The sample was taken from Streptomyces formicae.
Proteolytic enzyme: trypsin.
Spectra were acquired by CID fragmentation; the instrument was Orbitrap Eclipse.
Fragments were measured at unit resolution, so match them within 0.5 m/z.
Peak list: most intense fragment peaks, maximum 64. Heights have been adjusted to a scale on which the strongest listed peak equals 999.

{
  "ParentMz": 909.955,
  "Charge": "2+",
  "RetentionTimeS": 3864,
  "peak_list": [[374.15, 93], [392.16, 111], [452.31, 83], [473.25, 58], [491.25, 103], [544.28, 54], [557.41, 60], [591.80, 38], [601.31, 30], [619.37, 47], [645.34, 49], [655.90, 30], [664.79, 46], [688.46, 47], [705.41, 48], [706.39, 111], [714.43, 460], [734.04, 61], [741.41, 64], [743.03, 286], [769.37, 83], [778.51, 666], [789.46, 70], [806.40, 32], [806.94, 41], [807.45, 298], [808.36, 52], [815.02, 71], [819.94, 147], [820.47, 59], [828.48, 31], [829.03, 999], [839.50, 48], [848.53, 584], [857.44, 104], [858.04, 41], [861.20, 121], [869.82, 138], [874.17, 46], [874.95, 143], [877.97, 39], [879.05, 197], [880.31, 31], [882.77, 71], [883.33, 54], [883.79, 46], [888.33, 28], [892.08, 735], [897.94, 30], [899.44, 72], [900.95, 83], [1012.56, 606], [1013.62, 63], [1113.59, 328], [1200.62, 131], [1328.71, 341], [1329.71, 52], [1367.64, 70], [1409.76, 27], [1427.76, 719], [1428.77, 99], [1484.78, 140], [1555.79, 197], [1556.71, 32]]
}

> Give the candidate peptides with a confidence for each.
(+304.21)-FSSDGTITSQVGATGS 99%

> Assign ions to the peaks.
y5 (392.16) | y6 (491.25) | y7 (619.37) | y8 (706.39) | y9 (807.45) | y15 (1367.64) | b1 (452.31) | b4 (741.41) | b6 (899.44) | b7 (1012.56) | b8 (1113.59) | b9 (1200.62) | b10 (1328.71) | b11 (1427.76) | b12 (1484.78) | b13 (1555.79) | y5-H2O (374.15) | y6-H2O (473.25) | y7-H2O (601.31) | y8-H2O (688.46) | y9-H2O (789.46) | b11-H2O (1409.76) | precursor-H2O++ (900.95) | y9 isotope (808.36) | b7 isotope (1013.62) | b10 isotope (1329.71) | b11 isotope (1428.77) | b13 isotope (1556.71)

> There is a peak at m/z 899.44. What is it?
Peak at m/z 899.44, assigned b6: the first 6 residues (FSSDGT), charge 1+.

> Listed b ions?
b1, b4, b6, b7, b8, b9, b10, b11, b12 and b13.

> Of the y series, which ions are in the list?
y5, y6, y7, y8, y9 and y15.

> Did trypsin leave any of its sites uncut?
Missed cleavages: none.